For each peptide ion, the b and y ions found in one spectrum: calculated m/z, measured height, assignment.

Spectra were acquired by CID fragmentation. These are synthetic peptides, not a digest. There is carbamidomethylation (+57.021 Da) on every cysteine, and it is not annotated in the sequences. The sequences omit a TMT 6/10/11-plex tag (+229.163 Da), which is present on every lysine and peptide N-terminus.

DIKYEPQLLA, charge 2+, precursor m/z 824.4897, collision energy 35
[345.1971,3] [b1];
[458.2812,1] [b2];
[541.3344,6] [y5];
[554.3262,22] [b5++];
[602.8525,4] [b6++];
[666.8818,58] [b7++];
[723.4238,100] [b8++];
[779.9659,53] [b9++];
[978.6024,3] [b4];
[1107.6450,22] [b5];
[1190.6982,1] [y8];
[1303.7823,3] [y9];
[1332.7563,1] [b7]

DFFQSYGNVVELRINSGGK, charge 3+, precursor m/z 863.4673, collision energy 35
[345.1971,36] [b1];
[346.2004,3] [y5++];
[376.2757,52] [y1];
[433.2972,9] [y2];
[480.7930,6] [y7++];
[490.3187,21] [y3];
[492.2656,21] [b2];
[537.3351,76] [y8++];
[577.3507,39] [y4];
[601.8564,15] [y9++];
[639.3340,33] [b3];
[651.3906,12] [y10++];
[691.3936,42] [y5];
[700.9248,12] [y11++];
[757.9462,15] [y12++];
[767.3926,36] [b4];
[786.4570,45] [y13++];
[804.4777,52] [y6];
[867.9886,3] [y14++];
[892.9621,18] [b13++];
[911.5046,67] [y15++];
[949.5042,6] [b14++];
[960.5788,9] [y7];
[975.5339,48] [y16++];
[1006.5256,21] [b15++];
[1017.4879,15] [b6];
[1049.0681,39] [y17++];
[1050.0416,61] [b16++];
[1073.6628,12] [y8];
[1074.5094,18] [b7];
[1078.5524,9] [b17++];
[1107.0631,18] [b18++];
[1122.6023,100] [y18++];
[1188.5522,21] [b8];
[1202.7054,9] [y9];
[1287.6207,15] [b9];
[1301.7739,6] [y10];
[1386.6891,9] [b10];
[1515.7317,18] [b11];
[1571.9066,9] [y13];
[1628.8158,3] [b12]

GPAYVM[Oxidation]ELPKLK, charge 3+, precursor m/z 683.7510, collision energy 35
[472.3389,100] [y4++];
[528.8809,100] [y5++];
[618.3448,33] [b4];
[717.4133,33] [b5];
[943.6705,100] [y4]

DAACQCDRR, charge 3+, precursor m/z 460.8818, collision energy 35
[166.1137,100] [y2++];
[175.1190,19] [y1];
[223.6271,2] [y3++];
[303.6425,2] [y4++];
[331.2201,9] [y2];
[345.1971,18] [b1];
[367.6718,5] [y5++];
[416.2343,23] [b2];
[446.2470,20] [y3];
[447.6871,8] [y6++];
[483.2056,2] [y7++];
[487.2714,41] [b3];
[518.7242,43] [y8++];
[603.7633,22] [b8++];
[606.2776,2] [y4];
[647.3020,9] [b4];
[775.3606,3] [b5];
[1050.4182,58] [b7]

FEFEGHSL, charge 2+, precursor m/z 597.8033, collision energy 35
[219.1339,2] [y2];
[356.1928,2] [y3];
[413.2143,5] [y4];
[488.7399,44] [b6++];
[506.2812,4] [b2];
[532.2560,100] [b7++];
[542.2569,9] [y5];
[653.3496,3] [b3];
[689.3253,2] [y6];
[782.3922,21] [b4];
[818.3679,1] [y7];
[839.4137,26] [b5];
[976.4726,5] [b6]

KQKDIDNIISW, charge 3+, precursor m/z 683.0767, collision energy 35
[205.0972,4] [y1];
[292.1292,19] [y2];
[405.2133,3] [y3];
[536.8759,4] [b3++];
[587.4281,3] [b1];
[594.3894,48] [b4++];
[632.3402,4] [y5];
[650.9315,9] [b5++];
[666.8717,1] [y9++];
[708.4449,40] [b6++];
[765.4664,38] [b7++];
[822.0084,100] [b8++];
[860.4512,3] [y7];
[878.5504,91] [b9++];
[922.0665,38] [b10++]

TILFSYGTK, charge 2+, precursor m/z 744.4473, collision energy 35
[331.2179,40] [b1];
[376.2757,23] [y1];
[444.3019,65] [b2];
[477.3234,14] [y2];
[534.3448,53] [y3];
[557.3860,86] [b3];
[697.4082,45] [y4];
[704.4544,51] [b4];
[784.4402,91] [y5];
[791.4865,35] [b5];
[931.5087,100] [y6];
[954.5498,13] [b6];
[1011.5712,13] [b7];
[1044.5928,74] [y7];
[1112.6189,11] [b8];
[1157.6768,35] [y8]

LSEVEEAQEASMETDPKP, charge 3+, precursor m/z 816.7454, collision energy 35
[285.6943,3] [y3++];
[343.2543,3] [b1];
[393.7316,2] [y5++];
[430.2863,2] [b2];
[473.3285,4] [y2];
[559.3289,4] [b3];
[567.2891,3] [y8++];
[570.3813,100] [y3];
[602.8077,2] [y9++];
[658.3973,34] [b4];
[667.3290,3] [y10++];
[685.4082,21] [y4];
[731.3583,6] [y11++];
[766.8768,12] [y12++];
[786.4559,28] [y5];
[787.4399,18] [b5];
[915.4985,17] [y6];
[916.4825,18] [b6];
[987.5196,16] [b7];
[1046.5389,3] [y7];
[1053.4910,2] [y17++];
[1115.5781,15] [b8];
[1133.5710,1] [y8];
[1167.0828,9] [b17++];
[1204.6082,1] [y9];
[1244.6207,8] [b9];
[1315.6578,17] [b10];
[1402.6899,6] [b11];
[1533.7303,2] [b12]

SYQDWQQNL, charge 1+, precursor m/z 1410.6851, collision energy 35
[480.2656,4] [b2];
[608.3242,13] [b3];
[723.3511,100] [b4];
[909.4304,31] [b5];
[1037.4890,55] [b6];
[1094.4901,2] [y8];
[1165.5476,49] [b7];
[1279.5905,56] [b8]

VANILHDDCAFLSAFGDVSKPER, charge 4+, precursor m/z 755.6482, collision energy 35
[253.4956,4] [y4+++];
[315.5291,1] [y6+++];
[329.2386,3] [b1];
[353.8714,1] [y7+++];
[379.7397,2] [y4++];
[400.2757,4] [b2];
[401.2143,9] [y3];
[421.9013,1] [y9+++];
[423.2558,4] [y5++];
[439.2765,17] [b6++];
[445.5804,1] [y10+++];
[472.7899,65] [y6++];
[474.5911,5] [y11+++];
[496.7899,19] [b7++];
[512.2858,3] [y12+++];
[514.3187,21] [b3];
[530.3034,5] [y7++];
[554.3034,38] [b8++];
[558.8141,6] [y8++];
[561.3085,3] [y13+++];
[584.9876,2] [y14+++];
[627.4027,46] [b4];
[632.3484,18] [y9++];
[634.3188,32] [b9++];
[638.3311,3] [y15+++];
[667.8669,16] [y10++];
[669.8373,32] [b10++];
[676.6735,4] [y16+++];
[711.3829,69] [y11++];
[715.0157,8] [y17+++];
[740.4868,78] [b5];
[743.3715,27] [b11++];
[758.4722,1] [y4];
[767.9250,27] [y12++];
[798.3967,4] [y19+++];
[799.9136,18] [b12++];
[836.0914,4] [y20+++];
[841.4592,44] [y13++];
[843.4296,12] [b13++];
[845.5042,11] [y5];
[874.1058,6] [y21+++];
[877.5457,41] [b6];
[878.9481,1] [b14++];
[897.7848,2] [y22+++];
[906.1438,3] [b21+++];
[944.5726,20] [y6];
[949.1580,11] [b22+++];
[952.4824,12] [b15++];
[956.9930,51] [y15++];
[980.9930,3] [b16++];
[992.5726,2] [b7];
[1014.5065,25] [y16++];
[1038.5066,21] [b17++];
[1059.5996,4] [y7];
[1072.0200,100] [y17++];
[1088.0408,3] [b18++];
[1107.5996,2] [b8];
[1116.6211,7] [y8];
[1131.5568,2] [b19++];
[1140.5494,29] [y18++];
[1263.6895,2] [y9];
[1267.6302,1] [b9];
[1334.7266,1] [y10];
[1338.6674,3] [b10];
[1421.7587,1] [y11]

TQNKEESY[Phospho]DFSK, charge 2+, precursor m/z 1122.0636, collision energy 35
[331.2179,2] [b1];
[376.2757,17] [y1];
[459.2765,7] [b2];
[463.3078,15] [y2];
[528.2360,2] [y6++];
[573.3194,7] [b3];
[592.7573,23] [y7++];
[610.3762,100] [y3];
[725.4031,12] [y4];
[759.8657,5] [b8++];
[817.3792,11] [b9++];
[835.9076,7] [y9++];
[890.9134,10] [b10++];
[892.9291,12] [y10++];
[930.5773,27] [b4];
[934.4294,9] [b11++];
[956.9583,8] [y11++];
[968.4328,29] [y5];
[1055.4648,96] [y6];
[1059.6199,95] [b5];
[1188.6625,26] [b6];
[1275.6945,19] [b7];
[1313.5500,5] [y8];
[1518.7241,8] [b8];
[1633.7511,67] [b9];
[1670.8079,10] [y9];
[1780.8195,11] [b10];
[1784.8508,7] [y10];
[1867.8516,2] [b11]

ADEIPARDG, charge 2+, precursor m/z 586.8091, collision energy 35
[301.2073,13] [b1];
[347.1674,2] [y3];
[379.1956,1] [y7++];
[416.2343,100] [b2];
[418.2045,3] [y4];
[491.7796,44] [b7++];
[515.2573,42] [y5];
[545.2769,94] [b3];
[549.2931,73] [b8++];
[628.3413,62] [y6];
[658.3609,96] [b4];
[755.4137,5] [b5];
[757.3839,96] [y7];
[826.4508,18] [b6];
[872.4108,17] [y8]

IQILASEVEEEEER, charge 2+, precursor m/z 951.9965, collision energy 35
[304.1616,22] [y2];
[343.2543,43] [b1];
[433.2041,13] [y3];
[471.3128,100] [b2];
[562.2467,32] [y4];
[584.3969,79] [b3];
[691.2893,44] [y5];
[697.4810,90] [b4];
[768.5181,79] [b5];
[820.3319,17] [y6];
[855.5501,30] [b6];
[919.4003,54] [y7];
[984.5927,43] [b7];
[1048.4429,20] [y8];
[1083.6611,41] [b8];
[1135.4750,82] [y9];
[1206.5121,99] [y10];
[1212.7037,49] [b9];
[1319.5962,98] [y11];
[1341.7463,37] [b10];
[1432.6802,47] [y12];
[1470.7889,22] [b11];
[1560.7388,62] [y13];
[1599.8315,26] [b12];
[1728.8741,20] [b13]